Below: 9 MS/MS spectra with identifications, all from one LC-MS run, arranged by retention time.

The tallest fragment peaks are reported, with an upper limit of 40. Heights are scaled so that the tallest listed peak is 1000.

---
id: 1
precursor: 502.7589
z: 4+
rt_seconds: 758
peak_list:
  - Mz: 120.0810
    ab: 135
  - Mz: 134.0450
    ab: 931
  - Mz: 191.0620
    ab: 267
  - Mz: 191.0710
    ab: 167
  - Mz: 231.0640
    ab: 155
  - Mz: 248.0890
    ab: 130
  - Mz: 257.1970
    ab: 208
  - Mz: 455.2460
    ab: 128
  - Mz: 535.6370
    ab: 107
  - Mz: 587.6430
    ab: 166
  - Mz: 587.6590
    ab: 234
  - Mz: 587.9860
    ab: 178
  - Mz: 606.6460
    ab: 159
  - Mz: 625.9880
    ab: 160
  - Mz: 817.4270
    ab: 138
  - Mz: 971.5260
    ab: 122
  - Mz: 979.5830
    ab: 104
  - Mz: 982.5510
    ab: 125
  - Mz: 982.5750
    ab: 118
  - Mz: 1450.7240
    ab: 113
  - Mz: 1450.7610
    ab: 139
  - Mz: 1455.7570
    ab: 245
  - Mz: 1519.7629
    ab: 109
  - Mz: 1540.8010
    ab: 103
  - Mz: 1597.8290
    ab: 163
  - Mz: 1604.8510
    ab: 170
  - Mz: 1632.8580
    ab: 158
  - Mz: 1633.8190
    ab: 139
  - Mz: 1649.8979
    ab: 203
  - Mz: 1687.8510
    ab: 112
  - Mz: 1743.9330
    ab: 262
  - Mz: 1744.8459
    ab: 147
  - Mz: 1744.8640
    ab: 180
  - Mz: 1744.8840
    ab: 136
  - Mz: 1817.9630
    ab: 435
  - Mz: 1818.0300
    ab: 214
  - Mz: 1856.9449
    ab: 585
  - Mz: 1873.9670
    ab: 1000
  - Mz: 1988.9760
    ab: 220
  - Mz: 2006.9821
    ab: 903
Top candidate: NSKFHRVIKDFM[Oxidation]IQGGD (90%)
Modifications: oxidation on M12 | Error: +3.4 ppm | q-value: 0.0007 | Organism: Homo sapiens
Peak assignments: 134.0450 -> y1; 1856.9449 -> b16-H2O; 1817.9630 -> b15; 191.0620 -> y2; 1743.9330 -> b14-NH3; 1455.7570 -> b12-CH4SO; 587.9860 -> b14^3 13C; 1604.8510 -> a13; 587.6430 -> b14^3; 606.6460 -> b15^3; 1632.8580 -> b13; 120.0810 -> imm F; 248.0890 -> y3; 982.5510 -> b8; 1519.7629 -> b12

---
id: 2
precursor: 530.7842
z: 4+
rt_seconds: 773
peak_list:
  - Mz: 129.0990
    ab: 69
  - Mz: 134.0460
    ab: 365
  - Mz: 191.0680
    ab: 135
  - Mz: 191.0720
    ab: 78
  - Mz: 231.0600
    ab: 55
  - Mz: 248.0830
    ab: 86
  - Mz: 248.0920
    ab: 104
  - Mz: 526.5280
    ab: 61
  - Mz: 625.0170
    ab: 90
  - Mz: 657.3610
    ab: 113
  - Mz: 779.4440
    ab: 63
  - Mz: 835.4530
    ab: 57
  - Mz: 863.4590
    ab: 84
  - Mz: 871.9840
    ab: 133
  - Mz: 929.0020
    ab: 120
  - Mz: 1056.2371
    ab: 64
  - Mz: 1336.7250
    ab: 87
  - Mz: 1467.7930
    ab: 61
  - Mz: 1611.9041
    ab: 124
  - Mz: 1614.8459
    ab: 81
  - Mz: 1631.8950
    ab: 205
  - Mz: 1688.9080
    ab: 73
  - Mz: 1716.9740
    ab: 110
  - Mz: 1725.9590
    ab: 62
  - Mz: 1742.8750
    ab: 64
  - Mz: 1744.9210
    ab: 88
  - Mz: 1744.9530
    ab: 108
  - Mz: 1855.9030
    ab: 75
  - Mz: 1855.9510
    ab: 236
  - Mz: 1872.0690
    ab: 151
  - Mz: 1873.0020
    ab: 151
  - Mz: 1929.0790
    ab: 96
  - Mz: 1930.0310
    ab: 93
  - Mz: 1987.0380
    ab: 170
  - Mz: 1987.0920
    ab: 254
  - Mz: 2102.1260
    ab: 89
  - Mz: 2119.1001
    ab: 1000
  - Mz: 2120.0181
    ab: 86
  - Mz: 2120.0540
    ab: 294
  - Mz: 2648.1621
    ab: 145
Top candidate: KNSKFHRVIKDFMIQGGD (90%)
Modifications: none | Error: +3.8 ppm | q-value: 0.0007 | Organism: Homo sapiens
Peak assignments: 134.0460 -> y1; 1987.0920 -> b17; 1631.8950 -> b13; 1873.0020 -> b15; 191.0680 -> y2; 1716.9740 -> a14; 1744.9530 -> b14; 248.0920 -> y3; 1930.0310 -> b16; 625.0170 -> b15^3; 1336.7250 -> b11-NH3; 1614.8459 -> b13-NH3; 526.5280 -> p-NH3^4

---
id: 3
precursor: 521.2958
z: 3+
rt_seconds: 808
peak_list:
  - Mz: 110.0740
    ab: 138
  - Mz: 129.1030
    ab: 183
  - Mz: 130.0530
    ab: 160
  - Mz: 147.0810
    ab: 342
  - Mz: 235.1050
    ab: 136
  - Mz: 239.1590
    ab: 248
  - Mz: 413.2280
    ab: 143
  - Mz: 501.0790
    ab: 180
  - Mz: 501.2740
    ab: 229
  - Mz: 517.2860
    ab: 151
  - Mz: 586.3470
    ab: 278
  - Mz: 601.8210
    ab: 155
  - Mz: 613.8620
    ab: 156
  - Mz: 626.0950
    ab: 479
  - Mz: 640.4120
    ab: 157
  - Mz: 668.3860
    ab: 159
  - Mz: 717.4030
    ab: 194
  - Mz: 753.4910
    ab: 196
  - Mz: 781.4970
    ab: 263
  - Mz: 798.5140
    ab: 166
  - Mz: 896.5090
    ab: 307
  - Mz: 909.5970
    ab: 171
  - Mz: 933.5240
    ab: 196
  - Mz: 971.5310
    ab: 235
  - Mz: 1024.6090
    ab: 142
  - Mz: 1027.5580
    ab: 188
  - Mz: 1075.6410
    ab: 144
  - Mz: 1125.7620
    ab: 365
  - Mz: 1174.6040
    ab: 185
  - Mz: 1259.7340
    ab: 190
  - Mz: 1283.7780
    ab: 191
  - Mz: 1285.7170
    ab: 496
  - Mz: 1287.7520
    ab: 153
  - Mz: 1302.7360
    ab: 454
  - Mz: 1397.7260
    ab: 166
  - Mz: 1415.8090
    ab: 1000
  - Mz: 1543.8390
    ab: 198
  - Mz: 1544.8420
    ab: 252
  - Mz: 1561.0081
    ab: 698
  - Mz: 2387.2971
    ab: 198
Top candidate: KFHRVIKDFMIQ (99%)
Modifications: none | Error: +3.6 ppm | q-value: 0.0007
Peak assignments: 1415.8090 -> b11; 1285.7170 -> b10-NH3; 1302.7360 -> b10; 147.0810 -> y1; 586.3470 -> b9^2; 781.4970 -> b6; 753.4910 -> a6; 717.4030 -> y11^2; 909.5970 -> b7; 130.0530 -> y1-NH3; 668.3860 -> b5; 640.4120 -> a5; 413.2280 -> b3; 1024.6090 -> b8; 110.0740 -> imm H

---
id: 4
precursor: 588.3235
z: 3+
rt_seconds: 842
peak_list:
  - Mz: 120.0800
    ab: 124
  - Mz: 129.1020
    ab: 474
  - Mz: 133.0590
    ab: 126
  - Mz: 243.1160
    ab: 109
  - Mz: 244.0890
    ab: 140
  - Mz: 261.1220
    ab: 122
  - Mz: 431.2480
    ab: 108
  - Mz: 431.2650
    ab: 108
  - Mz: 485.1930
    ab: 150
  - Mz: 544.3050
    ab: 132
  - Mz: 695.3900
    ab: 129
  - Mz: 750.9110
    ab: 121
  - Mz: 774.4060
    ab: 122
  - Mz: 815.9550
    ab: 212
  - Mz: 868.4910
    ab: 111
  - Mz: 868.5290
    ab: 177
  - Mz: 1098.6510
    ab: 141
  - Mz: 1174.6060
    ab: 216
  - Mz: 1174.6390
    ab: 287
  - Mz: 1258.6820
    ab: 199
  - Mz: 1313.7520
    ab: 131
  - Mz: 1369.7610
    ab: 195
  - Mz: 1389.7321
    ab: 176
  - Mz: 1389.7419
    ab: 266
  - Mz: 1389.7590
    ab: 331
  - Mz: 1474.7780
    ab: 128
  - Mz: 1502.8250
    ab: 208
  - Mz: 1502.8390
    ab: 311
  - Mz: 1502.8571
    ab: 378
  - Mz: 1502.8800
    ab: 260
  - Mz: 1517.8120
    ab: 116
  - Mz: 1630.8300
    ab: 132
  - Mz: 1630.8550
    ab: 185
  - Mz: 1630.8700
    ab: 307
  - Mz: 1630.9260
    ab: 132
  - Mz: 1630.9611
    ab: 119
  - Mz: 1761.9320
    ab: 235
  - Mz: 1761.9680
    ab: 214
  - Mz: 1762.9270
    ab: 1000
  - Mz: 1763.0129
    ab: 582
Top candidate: SKFHRVIKDFMIQGG (90%)
Modifications: none | Error: +7.8 ppm | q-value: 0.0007
Peak assignments: 1762.9270 -> p; 1630.8700 -> b13; 1389.7419 -> b11; 815.9550 -> b13^2; 1502.8250 -> b12; 1258.6820 -> b10; 868.5290 -> b7; 244.0890 -> y3-NH3; 695.3900 -> b11^2; 133.0590 -> y2; 120.0800 -> imm F; 261.1220 -> y3; 774.4060 -> y13^2

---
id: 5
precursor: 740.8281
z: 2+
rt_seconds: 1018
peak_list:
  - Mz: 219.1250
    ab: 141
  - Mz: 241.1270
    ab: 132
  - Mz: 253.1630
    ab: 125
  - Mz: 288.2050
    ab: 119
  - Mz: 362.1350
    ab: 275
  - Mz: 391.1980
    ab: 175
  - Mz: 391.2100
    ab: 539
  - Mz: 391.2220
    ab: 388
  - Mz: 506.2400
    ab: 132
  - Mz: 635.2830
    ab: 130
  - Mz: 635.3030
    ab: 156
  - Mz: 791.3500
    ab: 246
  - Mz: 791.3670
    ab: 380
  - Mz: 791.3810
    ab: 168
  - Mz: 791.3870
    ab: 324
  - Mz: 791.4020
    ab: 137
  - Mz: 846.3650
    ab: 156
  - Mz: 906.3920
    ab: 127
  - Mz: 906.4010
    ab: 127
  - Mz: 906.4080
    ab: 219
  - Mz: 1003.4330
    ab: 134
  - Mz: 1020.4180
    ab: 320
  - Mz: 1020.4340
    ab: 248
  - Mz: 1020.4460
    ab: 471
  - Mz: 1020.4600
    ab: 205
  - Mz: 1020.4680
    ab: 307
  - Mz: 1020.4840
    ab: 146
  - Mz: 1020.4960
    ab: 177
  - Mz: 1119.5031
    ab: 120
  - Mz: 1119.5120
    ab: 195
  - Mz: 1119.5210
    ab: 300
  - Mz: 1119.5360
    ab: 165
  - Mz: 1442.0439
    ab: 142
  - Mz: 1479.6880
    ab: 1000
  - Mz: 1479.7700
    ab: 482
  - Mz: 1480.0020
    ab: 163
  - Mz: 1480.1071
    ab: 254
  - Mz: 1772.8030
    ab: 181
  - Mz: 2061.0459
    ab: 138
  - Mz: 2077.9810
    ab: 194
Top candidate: VDM[Oxidation]VNDGVEDLRC (99%)
Modifications: oxidation on M3 | Error: +5.6 ppm | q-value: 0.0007 | Organism: Homo sapiens
Peak assignments: 391.2100 -> y3; 1020.4460 -> y9; 791.3670 -> y7; 362.1350 -> b3; 1119.5120 -> y10; 846.3650 -> b8; 1003.4330 -> y9-NH3; 506.2400 -> y4; 635.2830 -> y5; 906.4010 -> y8

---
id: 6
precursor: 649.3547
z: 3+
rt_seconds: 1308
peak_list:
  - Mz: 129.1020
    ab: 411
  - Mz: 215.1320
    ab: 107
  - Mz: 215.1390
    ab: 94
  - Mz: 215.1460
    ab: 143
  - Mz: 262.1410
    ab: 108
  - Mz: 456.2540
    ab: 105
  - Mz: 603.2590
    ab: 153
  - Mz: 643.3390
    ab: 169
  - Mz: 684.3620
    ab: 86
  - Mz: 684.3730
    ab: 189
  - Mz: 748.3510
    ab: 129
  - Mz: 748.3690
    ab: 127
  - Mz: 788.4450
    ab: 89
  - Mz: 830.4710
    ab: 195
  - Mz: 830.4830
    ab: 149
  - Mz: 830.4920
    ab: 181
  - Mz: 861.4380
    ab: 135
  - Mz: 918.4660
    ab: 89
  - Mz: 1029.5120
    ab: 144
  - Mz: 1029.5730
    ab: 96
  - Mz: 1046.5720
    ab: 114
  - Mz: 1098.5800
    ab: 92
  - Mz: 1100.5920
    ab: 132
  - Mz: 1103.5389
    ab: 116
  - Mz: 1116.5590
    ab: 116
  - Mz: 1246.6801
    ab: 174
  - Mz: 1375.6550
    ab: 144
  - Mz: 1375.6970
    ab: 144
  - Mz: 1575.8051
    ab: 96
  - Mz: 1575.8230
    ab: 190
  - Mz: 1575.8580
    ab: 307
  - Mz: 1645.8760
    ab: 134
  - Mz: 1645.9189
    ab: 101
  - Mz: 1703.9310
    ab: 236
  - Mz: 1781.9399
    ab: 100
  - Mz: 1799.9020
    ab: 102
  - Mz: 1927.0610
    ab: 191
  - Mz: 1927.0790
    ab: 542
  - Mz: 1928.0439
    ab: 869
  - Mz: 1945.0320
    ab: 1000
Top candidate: EIKTVESITDIRADIDK (99%)
Modifications: none | Error: +2.8 ppm | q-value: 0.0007 | Organism: Homo sapiens
Peak assignments: 129.1020 -> y1-H2O; 1703.9310 -> y15; 830.4710 -> y7; 1575.8230 -> y14; 684.3730 -> b12-H2O^2; 1246.6801 -> y11; 643.3390 -> p-H2O^3; 1375.6970 -> y12; 1029.5120 -> y9-NH3; 1116.5590 -> b10; 1046.5720 -> y9; 262.1410 -> y2; 456.2540 -> internal DIRA; 1799.9020 -> b16; 1781.9399 -> b16-H2O; 215.1390 -> a2; 1098.5800 -> b10-H2O; 788.4450 -> y14^2

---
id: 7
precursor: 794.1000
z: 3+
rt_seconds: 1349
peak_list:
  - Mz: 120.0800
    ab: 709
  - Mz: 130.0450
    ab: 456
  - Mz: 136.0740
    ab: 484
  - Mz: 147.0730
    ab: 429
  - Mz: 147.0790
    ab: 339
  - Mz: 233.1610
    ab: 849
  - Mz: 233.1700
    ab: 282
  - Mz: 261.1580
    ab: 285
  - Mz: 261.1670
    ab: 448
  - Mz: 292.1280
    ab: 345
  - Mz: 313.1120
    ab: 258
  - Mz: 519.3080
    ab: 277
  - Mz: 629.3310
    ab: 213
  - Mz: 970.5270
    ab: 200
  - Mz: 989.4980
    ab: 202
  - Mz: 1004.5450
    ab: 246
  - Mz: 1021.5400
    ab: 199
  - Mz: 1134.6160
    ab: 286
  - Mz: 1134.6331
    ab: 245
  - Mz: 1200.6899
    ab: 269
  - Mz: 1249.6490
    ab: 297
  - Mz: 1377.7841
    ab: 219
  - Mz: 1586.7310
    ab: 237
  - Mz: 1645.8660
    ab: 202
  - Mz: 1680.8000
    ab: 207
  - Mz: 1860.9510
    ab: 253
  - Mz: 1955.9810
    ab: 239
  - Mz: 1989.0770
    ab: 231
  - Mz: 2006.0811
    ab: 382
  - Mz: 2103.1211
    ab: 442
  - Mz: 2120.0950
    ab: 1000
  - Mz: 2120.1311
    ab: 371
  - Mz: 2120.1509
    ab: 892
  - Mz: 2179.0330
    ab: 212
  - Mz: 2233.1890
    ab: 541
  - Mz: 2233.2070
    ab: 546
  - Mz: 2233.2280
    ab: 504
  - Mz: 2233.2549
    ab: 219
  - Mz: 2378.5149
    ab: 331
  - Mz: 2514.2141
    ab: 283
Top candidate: FLYQQQGRLDKLTVTSQNLQ (90%)
Modifications: none | Error: +9.9 ppm | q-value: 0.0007 | Organism: Homo sapiens
Peak assignments: 2120.0950 -> y18; 233.1610 -> a2; 120.0800 -> imm F; 2233.1890 -> y19; 136.0740 -> imm Y; 130.0450 -> y1-NH3; 2103.1211 -> b18-H2O; 292.1280 -> internal YQ; 147.0790 -> y1; 1249.6490 -> b10; 1134.6160 -> b9; 261.1580 -> b2; 1860.9510 -> b16-H2O; 1989.0770 -> b17-H2O; 1377.7841 -> b11; 970.5270 -> y17-NH3^2; 1021.5400 -> b8

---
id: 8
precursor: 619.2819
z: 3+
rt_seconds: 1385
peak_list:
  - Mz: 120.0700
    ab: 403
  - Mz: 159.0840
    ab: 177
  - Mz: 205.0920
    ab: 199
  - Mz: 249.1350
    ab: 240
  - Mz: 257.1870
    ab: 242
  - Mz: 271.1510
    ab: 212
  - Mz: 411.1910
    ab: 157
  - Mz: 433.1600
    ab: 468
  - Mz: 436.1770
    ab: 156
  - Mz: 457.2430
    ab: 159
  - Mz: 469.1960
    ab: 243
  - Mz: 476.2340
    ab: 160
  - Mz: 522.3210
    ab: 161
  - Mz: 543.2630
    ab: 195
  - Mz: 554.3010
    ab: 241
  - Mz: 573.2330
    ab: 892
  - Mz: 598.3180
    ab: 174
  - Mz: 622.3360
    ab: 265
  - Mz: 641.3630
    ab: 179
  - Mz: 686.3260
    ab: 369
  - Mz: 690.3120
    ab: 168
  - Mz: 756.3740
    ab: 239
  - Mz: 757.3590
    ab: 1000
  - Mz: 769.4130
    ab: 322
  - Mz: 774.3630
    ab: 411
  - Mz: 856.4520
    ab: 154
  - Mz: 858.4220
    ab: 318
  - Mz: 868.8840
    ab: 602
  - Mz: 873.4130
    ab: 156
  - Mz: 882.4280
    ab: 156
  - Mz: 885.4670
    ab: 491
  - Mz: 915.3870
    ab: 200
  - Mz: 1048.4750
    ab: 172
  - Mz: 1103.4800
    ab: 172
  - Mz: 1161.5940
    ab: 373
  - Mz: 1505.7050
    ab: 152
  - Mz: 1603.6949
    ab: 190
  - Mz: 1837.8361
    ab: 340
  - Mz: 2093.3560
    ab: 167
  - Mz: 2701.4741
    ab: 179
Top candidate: DDRADLAKYICDNQDT (99%)
Modifications: none | Error: +9.9 ppm | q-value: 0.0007 | Organism: Bos taurus
Peak assignments: 757.3590 -> b7; 573.2330 -> b5; 868.8840 -> b15^2; 885.4670 -> b8; 120.0700 -> y1; 1161.5940 -> b10; 686.3260 -> b6; 1603.6949 -> b14-H2O; 1048.4750 -> b9; 690.3120 -> b12^2

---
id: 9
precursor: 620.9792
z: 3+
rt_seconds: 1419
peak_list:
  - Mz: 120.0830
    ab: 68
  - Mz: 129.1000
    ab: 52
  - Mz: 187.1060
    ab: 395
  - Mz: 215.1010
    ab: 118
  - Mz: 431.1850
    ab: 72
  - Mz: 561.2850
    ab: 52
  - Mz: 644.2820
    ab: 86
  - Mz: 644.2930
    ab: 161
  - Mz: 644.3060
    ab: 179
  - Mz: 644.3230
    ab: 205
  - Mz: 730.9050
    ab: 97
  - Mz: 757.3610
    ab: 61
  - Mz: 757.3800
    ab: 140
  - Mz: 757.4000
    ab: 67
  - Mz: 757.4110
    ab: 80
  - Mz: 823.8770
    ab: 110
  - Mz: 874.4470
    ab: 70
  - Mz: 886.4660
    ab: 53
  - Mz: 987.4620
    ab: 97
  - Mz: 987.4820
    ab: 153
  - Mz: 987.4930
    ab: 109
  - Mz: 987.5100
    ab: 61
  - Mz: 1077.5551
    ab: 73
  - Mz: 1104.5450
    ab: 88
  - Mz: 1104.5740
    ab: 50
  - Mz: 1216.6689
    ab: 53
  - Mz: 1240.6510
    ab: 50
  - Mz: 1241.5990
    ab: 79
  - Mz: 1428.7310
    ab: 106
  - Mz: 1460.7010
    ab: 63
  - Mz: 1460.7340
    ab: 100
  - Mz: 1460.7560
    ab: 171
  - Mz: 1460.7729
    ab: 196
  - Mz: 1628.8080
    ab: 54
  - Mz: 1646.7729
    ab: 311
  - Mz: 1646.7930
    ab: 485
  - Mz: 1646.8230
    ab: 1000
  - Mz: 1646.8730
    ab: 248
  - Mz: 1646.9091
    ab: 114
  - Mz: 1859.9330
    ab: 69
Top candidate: DVGEFRAVTELGRPDAE (90%)
Modifications: none | Error: +7.7 ppm | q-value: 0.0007 | Organism: Homo sapiens
Peak assignments: 1646.8230 -> y15; 187.1060 -> a2; 644.3060 -> y6; 1460.7560 -> y13; 987.4820 -> y9; 757.3800 -> y7; 215.1010 -> b2; 1104.5450 -> b10; 431.1850 -> y4; 874.4470 -> b8; 120.0830 -> imm F; 757.3610 -> b7-H2O; 1628.8080 -> y15-H2O

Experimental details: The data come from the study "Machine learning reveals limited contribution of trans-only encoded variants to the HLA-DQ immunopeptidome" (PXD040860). Sample organism: Homo sapiens. Enzyme field: none; sample not digested. Instrument used: TripleTOF 5600.